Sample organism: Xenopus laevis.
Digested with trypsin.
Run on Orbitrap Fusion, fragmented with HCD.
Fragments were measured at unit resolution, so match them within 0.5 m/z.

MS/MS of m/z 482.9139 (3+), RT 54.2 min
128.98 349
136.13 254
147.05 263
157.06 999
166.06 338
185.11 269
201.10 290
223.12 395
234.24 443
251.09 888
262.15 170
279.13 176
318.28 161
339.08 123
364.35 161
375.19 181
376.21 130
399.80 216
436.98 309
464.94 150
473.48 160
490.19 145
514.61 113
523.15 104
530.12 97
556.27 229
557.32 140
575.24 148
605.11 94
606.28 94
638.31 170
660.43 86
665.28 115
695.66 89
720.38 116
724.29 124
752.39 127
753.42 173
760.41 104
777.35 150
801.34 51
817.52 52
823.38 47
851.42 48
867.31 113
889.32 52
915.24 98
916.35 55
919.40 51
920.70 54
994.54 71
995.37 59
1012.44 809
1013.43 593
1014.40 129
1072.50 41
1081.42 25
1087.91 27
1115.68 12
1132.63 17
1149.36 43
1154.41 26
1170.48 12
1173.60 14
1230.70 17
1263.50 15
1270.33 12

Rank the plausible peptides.
ALLHPYFDDLDK
Estimated probability: 99%

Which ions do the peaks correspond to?
imm Y: 136.13
y1: 147.05
a2: 157.06
b2: 185.11
y2: 262.15
b6-H2O++: 339.08
y3: 375.19
y4: 490.19
y9++: 575.24
y5: 605.11
y6: 752.39
y8: 1012.44
y8 13C: 1013.43
b9: 1072.50
y9: 1149.36